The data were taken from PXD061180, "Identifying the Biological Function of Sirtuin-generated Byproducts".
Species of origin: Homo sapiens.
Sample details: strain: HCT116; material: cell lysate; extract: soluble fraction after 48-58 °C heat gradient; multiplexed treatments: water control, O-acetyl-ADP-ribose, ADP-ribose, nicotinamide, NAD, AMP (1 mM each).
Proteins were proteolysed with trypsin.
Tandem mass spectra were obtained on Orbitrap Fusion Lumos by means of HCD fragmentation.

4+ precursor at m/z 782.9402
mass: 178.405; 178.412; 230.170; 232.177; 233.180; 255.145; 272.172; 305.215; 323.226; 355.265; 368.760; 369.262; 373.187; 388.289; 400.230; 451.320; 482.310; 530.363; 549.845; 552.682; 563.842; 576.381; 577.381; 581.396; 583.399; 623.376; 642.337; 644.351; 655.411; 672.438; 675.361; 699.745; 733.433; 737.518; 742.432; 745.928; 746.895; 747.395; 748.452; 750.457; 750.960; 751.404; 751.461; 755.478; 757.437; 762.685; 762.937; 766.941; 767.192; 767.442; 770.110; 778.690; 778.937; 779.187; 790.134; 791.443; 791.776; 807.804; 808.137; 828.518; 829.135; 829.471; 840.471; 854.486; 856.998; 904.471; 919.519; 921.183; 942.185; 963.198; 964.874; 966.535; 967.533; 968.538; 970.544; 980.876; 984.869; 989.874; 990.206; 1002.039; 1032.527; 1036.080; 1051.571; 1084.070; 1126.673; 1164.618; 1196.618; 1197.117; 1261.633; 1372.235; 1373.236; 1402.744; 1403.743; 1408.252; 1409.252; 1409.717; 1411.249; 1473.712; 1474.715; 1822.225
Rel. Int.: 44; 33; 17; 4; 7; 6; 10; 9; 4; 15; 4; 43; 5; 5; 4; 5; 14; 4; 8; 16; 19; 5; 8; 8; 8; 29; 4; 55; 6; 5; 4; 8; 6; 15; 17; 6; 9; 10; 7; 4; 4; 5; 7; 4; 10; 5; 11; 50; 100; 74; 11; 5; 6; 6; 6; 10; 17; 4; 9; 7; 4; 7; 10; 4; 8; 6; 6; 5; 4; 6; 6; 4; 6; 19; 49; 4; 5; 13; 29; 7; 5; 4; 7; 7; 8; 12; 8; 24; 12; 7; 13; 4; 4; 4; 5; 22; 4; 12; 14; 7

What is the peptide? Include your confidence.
{"[+304.2071]-K[+304.2071]PEYPK[+304.2071]PDTQQM[+15.9949]IPFQPR": 0.99}

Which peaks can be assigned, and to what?
y2 = 272.172; y3 = 400.230; y5 = 644.351; y6 = 757.437; y7 = 904.471; y8 = 1032.527; y10 = 1261.633; y12 = 1473.712; y14^2+ = 1002.039; y17^2+ = 1196.618; b1 = 737.518; b1^2+ = 369.262; b3^2+ = 482.310; b4 = 1126.673; b4^2+ = 563.842; b6^2+ = 828.518; b6^3+ = 552.682; b8^3+ = 623.376; b10^3+ = 699.745; b11^3+ = 742.432; b12^3+ = 791.443; b13^3+ = 829.135; y2-NH3 = 255.145; y7-CH4SO = 840.471; y8-CH4SO = 968.538; y12-CH4SO = 1409.717; y17-CH4SO^2+ = 1164.618; prec-CH4SO^4+ = 766.941; prec-NH3^4+ = 778.690; internal-PFQ = 373.187; internal-PEYPK[+304.2071] = 919.519; whole tag = 305.215; prec-CH4SO^4+ M+1 = 767.192; prec-CH4SO^4+ M+2 = 767.442; prec-NH3^4+ M+1 = 778.937; prec-NH3^4+ M+2 = 779.187; b12^3+ M+1 = 791.776; b13^3+ M+1 = 829.471; y12 M+1 = 1474.715